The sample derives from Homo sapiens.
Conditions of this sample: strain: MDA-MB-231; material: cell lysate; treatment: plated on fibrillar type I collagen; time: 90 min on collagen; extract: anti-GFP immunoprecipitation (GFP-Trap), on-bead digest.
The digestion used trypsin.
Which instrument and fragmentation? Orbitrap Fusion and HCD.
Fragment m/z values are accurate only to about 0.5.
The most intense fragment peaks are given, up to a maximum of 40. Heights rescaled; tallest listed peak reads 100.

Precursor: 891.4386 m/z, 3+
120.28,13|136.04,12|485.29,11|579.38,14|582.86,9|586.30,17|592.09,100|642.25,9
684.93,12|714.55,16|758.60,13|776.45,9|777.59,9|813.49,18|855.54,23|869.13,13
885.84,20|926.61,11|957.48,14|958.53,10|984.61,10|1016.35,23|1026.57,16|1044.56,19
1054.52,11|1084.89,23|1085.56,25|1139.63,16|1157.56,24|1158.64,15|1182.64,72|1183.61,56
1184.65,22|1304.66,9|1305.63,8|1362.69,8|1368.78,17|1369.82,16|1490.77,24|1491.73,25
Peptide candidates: {"GGNLYHTDVSLFGEPTEFEYLRK": "99%"}
Modified residues: none
Calculated mass: 2671.2918 Da
Precursor error: +0.8 ppm
Matched intensity: 81%
Cleavages seen: 11 of 22
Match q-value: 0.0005
Protein match: Golgin subfamily A member 4 (GOLGA4, Q13439)
Protein's organism: Homo sapiens
Identified fragments: [(579.38, "y4"), (855.54, "y6"), (984.61, "y7"), (1085.56, "y8"), (1182.64, "y9"), (592.09, "y9²⁺"), (1368.78, "y11"), (684.93, "y11²⁺"), (758.60, "y12²⁺"), (1016.35, "y17²⁺"), (1084.89, "y18²⁺"), (642.25, "b6"), (957.48, "b9"), (1044.56, "b10"), (1157.56, "b11"), (1304.66, "b12"), (1490.77, "b14"), (1026.57, "b10-H2O"), (1139.63, "b11-H2O"), (885.84, "prec-H2O³⁺"), (120.28, "imm F"), (136.04, "imm Y"), (958.53, "b9 iso1"), (1158.64, "b11 iso1"), (1183.61, "y9 iso1"), (1305.63, "b12 iso1"), (1369.82, "y11 iso1"), (1491.73, "b14 iso1")]